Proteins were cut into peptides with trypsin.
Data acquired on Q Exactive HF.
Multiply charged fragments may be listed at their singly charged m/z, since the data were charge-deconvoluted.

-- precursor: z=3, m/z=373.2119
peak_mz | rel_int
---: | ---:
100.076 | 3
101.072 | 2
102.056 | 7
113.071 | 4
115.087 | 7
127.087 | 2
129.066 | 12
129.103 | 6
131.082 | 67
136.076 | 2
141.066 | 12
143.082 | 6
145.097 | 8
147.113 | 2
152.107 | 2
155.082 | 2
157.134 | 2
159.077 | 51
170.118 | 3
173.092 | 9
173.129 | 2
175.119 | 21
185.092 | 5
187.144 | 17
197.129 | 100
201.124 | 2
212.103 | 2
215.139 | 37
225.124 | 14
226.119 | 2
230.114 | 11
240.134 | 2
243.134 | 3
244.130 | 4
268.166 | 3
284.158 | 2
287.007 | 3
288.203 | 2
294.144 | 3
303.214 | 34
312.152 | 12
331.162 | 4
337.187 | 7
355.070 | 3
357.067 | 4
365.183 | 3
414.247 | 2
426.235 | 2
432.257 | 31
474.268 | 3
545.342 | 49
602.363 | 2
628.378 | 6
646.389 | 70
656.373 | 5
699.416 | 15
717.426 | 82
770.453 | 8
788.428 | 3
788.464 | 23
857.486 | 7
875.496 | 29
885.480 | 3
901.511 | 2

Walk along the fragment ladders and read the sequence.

Neutral precursor mass: 1116.614 Da, from m/z 373.2119 at charge 3+.

Beginning at water plus a proton (19.018), read the y ions from the C-terminus:
y1 175.119: +156.101 = R
y2 303.214: +128.095 = K
y3 432.257: +129.043 = E
y4 545.342: +113.085 = L/I
y5 646.389: +101.047 = T
y6 717.426: +71.037 = A
y7 788.464: +71.038 = A
y8 875.496: +87.032 = S
Taking the last y ion from MH+ leaves 242.13 = possibly E + L/I, or K + N

These steps get as far as [gap 242.13]SAATLEKR, leaving the gaps open. Any L could be I.

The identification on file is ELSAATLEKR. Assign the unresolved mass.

Gap 242.13 -> EL (242.127)
Calculated mass 1116.614 Da; observed 1116.614 Da.

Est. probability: 0.99
Peak annotations: a1 (102.056); int(AA-CO) (115.087); int(SA-CO) (131.082); int(SA-H2O) (141.066); int(AA) (143.082); int(AT-CO) (145.097); int(AT-H2O) (155.082); int(SA) (159.077); int(AT) (173.092); int(LS-CO) (173.129); y1 (175.119); int(LS) (201.124); int(SAA-H2O) (212.103); a2 (215.139); b2-H2O (225.124); int(AAT-H2O) (226.119); int(SAA) (230.114); b2 (243.134); int(AAT) (244.130); y2 (303.214); b3-H2O (312.152); int(SAAT) (331.162); y3-H2O (414.247); y3 (432.257); y4 (545.342); y5-H2O (628.378); y5 (646.389); y6-H2O (699.416); y6 (717.426); y7-H2O (770.453); y7 (788.464); y8-H2O (857.486); y8 (875.496)